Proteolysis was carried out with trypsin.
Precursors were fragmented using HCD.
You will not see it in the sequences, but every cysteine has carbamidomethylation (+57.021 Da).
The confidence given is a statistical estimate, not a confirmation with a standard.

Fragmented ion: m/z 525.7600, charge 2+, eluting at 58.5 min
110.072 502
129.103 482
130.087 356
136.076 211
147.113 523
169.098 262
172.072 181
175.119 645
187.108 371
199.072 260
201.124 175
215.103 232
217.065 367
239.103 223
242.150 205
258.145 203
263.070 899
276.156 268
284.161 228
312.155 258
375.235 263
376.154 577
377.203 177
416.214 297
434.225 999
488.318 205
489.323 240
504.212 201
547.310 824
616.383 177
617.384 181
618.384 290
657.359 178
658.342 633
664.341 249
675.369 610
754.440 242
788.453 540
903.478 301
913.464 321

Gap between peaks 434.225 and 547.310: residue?
Delta = 113.085; match: leucine or isoleucine (L/I) (residue mass 113.084).

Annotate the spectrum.
147.113 → y1
276.156 → y2
377.203 → y3
434.225 → y4
547.310 → y5
675.369 → y6
788.453 → y7
903.478 → y8
263.070 → b2
376.154 → b3
504.212 → b4
129.103 → y1-H2O
130.087 → y1-NH3
258.145 → y2-H2O
416.214 → y4-H2O
657.359 → y6-H2O
658.342 → y6-NH3
199.072 → b2-CH4SO
312.155 → b3-CH4SO
242.150 → int. LQ

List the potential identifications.
M(ox)DLQIGTEK - 99%

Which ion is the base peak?
The peak at m/z 434.225 is the ion y4, which here means the last 4 residues (GTEK), charge 1+.

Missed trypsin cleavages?
No missed cleavages.

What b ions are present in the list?
b2, b3 and b4.